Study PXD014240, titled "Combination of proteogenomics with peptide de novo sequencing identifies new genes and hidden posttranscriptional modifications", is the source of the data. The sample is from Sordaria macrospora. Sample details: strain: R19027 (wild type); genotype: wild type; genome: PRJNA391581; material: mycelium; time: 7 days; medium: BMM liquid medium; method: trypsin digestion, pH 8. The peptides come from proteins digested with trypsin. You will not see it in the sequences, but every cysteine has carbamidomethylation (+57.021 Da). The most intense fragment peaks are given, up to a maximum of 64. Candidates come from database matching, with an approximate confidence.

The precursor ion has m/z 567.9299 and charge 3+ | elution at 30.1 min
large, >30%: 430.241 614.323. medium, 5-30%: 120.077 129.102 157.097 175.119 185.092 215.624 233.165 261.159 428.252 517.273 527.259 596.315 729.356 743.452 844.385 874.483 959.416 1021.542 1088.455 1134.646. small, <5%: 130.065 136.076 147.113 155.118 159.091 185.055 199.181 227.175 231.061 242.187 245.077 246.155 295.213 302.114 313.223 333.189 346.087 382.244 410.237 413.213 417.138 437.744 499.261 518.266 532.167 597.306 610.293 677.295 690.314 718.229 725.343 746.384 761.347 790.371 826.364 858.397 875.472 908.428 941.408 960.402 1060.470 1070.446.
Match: KLADWDDDEPSPSAR (0.99)
Monoisotopic mass: 1700.7642 Da
Precursor mass error: +2.2 ppm
Explained intensity: 71%
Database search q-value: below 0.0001
Protein match: RRM domain-containing protein (SMACR_05729, A0A8S8ZG48)
Location: 301-315
Protein's organism: Sordaria macrospora
Precursor neutral mass: 1700.768 Da
Peptide ends: one end was not made by the enzyme
Order taken from the database: K1-L2
Peak annotations: 157.097 -> int(PS-CO); 159.091 -> imm W; 175.119 -> y1; 185.092 -> int(PS); 215.624 -> y4 2+; 231.061 -> int(DD); 242.187 -> b2; 245.077 -> int(DE); 246.155 -> y2; 295.213 -> b3-H2O; 302.114 -> int(DW); 313.223 -> b3; 333.189 -> y3; 346.087 -> int(DDD); 410.237 -> b4-H2O; 413.213 -> y4-NH3; 417.138 -> int(DWD); 428.252 -> b4; 430.241 -> y4; 499.261 -> y5-H2O; 517.273 -> y5; 532.167 -> int(DWDD); 596.315 -> b5-H2O; 597.306 -> b5-NH3; 614.323 -> b5; 729.356 -> b6; 844.385 -> b7; 858.397 -> y8; 941.408 -> b8-H2O; 959.416 -> b8; 1070.446 -> b9-H2O; 1088.455 -> b9